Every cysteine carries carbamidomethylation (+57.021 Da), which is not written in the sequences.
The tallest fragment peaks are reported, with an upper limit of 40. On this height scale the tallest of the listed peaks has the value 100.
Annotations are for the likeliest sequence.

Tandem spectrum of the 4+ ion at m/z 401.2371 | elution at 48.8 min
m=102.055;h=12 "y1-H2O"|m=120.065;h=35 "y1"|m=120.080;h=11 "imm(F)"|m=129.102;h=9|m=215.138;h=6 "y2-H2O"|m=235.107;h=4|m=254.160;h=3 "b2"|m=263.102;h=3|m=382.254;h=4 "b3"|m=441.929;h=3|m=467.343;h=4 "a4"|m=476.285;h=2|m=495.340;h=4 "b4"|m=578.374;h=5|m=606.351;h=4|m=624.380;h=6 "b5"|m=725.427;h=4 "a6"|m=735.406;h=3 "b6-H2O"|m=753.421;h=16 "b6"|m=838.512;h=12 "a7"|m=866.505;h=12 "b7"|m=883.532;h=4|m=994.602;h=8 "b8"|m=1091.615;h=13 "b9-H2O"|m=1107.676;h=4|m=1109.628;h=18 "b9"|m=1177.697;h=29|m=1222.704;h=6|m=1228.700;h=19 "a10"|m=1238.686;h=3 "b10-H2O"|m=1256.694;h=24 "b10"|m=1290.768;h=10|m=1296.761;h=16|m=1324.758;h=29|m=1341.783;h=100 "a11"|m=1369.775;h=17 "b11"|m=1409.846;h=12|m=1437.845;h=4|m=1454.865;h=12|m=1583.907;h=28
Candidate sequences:
* PRKIEEIKDFLLT - secure, 99%
Modified residues: none
Explained intensity: 64%
Protein: Large ribosomal subunit protein eL38 (Rpl38, Q9JJI8)
Protein positions: 2-14
Observed mass: 1600.919 Da
Order not shown by the fragments: P1-R2

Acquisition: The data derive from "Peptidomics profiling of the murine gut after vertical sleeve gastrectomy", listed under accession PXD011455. Material from Mus musculus was analysed. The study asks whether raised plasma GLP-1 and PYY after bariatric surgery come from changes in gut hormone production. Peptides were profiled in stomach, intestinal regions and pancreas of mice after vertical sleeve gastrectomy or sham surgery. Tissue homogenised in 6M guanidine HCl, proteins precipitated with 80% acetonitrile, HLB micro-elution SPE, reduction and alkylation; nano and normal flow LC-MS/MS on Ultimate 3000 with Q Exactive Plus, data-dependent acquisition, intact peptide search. Conditions of this sample: extract: 80% acetonitrile supernatant, HLB solid phase extraction, reduced and alkylated peptides. Which protease was used? None; the peptides were measured undigested.